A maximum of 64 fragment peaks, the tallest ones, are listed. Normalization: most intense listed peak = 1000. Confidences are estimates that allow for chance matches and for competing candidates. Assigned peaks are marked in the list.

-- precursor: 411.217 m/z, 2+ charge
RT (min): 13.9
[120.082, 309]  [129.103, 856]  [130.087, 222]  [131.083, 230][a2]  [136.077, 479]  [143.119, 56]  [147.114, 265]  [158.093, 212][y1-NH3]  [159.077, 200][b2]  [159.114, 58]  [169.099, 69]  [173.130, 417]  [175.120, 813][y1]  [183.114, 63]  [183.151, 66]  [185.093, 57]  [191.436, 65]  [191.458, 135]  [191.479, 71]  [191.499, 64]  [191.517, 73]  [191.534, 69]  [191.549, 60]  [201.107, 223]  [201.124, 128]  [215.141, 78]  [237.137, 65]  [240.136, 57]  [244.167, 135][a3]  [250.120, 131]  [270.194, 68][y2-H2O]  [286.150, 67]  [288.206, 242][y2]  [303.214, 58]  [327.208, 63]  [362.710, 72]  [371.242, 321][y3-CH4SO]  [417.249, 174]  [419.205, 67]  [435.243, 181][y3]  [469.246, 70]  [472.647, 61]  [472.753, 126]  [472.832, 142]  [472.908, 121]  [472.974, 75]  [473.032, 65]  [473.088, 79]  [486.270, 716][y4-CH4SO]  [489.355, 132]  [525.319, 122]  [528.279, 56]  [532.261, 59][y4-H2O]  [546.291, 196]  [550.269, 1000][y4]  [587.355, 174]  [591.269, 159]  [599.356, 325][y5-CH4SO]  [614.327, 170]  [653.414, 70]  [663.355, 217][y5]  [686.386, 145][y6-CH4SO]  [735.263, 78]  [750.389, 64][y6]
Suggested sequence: ASIN(+0.98)M(+15.99)LR
Confidence in the match: 99%
Modifications: deamidation on N4 and oxidation on M5 | Formula: C33H60N10O12S | Calculated mass: 820.4113 Da | Share of listed intensity explained: 43% | From protein: Large ribosomal subunit protein uL30 (RPL7, P18124)

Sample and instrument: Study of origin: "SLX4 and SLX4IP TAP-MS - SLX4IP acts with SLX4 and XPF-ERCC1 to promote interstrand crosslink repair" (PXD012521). Sample origin: Homo sapiens. Sample details: strain: HEK293T; material: cells; treatment: untreated; extract: tandem affinity purification (streptavidin and S-protein beads). Peptides were generated by digestion with trypsin. Instrument = Q Exactive; fragmentation = HCD.